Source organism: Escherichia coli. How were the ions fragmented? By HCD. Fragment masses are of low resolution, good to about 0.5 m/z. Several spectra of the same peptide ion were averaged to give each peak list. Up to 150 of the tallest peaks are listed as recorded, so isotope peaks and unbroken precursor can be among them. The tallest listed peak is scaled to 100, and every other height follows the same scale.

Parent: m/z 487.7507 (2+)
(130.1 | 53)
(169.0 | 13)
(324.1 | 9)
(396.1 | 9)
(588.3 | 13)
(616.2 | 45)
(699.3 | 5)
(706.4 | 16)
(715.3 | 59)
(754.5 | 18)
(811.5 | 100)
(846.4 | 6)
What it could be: {"YGEHEVLK": "confident"}
PTMs: none
Formula: C44H67N11O14
Theoretical neutral mass: 973.4869 Da
Source protein: Histidine/lysine/arginine/ornithine transport ATP-binding protein HisP (hisP, P07109)
Residues: 15-22
Residues whose order the peaks leave open: E3-E5, L7-K8
Assigned peaks:
| m/z | ion |
|---|---|
| 130.1 | y1-NH3 |
| 588.3 | a5 |
| 616.2 | b5 |
| 715.3 | b6 |
| 754.5 | y6 |
| 811.5 | y7 |